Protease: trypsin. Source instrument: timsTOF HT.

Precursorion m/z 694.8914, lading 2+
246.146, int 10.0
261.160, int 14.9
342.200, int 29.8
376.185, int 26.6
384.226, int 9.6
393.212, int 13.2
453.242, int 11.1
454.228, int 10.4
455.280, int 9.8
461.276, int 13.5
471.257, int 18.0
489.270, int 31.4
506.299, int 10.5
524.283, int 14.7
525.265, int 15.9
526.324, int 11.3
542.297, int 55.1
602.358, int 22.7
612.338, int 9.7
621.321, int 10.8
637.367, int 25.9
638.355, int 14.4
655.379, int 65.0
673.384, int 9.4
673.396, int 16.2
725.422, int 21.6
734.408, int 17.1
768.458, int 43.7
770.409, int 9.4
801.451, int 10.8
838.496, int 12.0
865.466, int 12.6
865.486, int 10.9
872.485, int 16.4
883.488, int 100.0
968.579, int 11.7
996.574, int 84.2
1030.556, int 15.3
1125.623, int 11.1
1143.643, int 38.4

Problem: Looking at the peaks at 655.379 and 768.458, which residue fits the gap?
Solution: Gap 113.079: leucine or isoleucine (L/I), residue mass 113.084.

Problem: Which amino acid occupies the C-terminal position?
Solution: It is asparagine (N).

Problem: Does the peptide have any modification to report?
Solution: Modifications to report: none.

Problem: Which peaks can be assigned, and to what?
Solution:
m/z 246.146: y2
m/z 261.160: int(LF)
m/z 376.185: y3-17
m/z 384.226: int(AIAQ)
m/z 393.212: y3
m/z 453.242: b5-18
m/z 454.228: b5-17
m/z 471.257: b5
m/z 489.270: y4-17
m/z 506.299: y4
m/z 524.283: b6-18
m/z 525.265: b6-17
m/z 542.297: b6
m/z 621.321: y5
m/z 637.367: b7-18
m/z 638.355: b7-17
m/z 655.379: b7
m/z 734.408: y6
m/z 768.458: b8
m/z 865.486: b9-18
m/z 883.488: b9
m/z 968.579: a10
m/z 996.574: b10
m/z 1125.623: b11-18
m/z 1143.643: b11

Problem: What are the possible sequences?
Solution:
1) SAIAQALLDLFLN - confident, 99%

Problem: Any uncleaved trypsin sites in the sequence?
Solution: None.

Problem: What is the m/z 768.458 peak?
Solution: m/z 768.458 is assigned as b8, that is, the first 8 residues (SAIAQALL), charge 1+.